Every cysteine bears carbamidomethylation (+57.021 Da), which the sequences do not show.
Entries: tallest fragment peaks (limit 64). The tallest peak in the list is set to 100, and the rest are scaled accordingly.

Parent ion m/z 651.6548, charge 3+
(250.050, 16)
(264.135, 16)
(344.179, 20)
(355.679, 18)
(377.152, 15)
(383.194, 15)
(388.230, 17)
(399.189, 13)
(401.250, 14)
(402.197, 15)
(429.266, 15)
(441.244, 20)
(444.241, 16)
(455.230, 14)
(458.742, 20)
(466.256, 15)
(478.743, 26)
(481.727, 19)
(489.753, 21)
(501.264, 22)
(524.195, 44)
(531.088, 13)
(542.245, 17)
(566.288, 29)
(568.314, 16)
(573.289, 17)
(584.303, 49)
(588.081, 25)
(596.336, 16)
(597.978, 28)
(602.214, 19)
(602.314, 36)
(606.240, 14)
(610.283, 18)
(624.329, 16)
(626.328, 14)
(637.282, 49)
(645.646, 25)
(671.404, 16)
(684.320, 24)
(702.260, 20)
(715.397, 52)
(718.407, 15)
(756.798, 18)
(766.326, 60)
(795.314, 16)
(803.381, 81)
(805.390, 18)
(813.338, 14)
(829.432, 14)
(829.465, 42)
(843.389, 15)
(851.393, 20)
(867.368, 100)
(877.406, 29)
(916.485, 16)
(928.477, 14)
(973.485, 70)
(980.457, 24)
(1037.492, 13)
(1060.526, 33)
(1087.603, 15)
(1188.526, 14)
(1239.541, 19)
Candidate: KGESVTINSGLTEIM[+15.9949]DDK (0.99)
PTMs: oxidation on M15 | Elemental formula: C80H137N21O33S | Calculated mass: 1951.9408 Da | Precursor error: +0.9 ppm | Bond coverage: 11 of 17 | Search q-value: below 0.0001 | Neutral mass: 1951.943 Da | Residues whose order the peaks leave open: K1-S4, M15-K18
Annotated peaks: 867.368 (y7+) | 973.485 (b10+) | 766.326 (y6+) | 715.397 (b7+) | 584.303 (b6-H2O+) | 637.282 (y5+) | 524.195 (y4+) | 602.314 (b6+) | 478.743 (b10-NH3++) | 645.646 (parent-H2O+++) | 980.457 (y8+) | 501.264 (b5+) | 458.742 (b9++) | 344.179 (LTE internal) | 481.727 (y8-H2O++) | 573.289 (y5-CH4SO+) | 916.485 (b9+) | 402.197 (b4+) | 829.432 (b8+) | 1037.492 (y9+)

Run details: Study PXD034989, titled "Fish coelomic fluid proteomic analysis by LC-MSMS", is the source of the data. Digestion: trypsin. The instrument in this experiment was timsTOF Pro.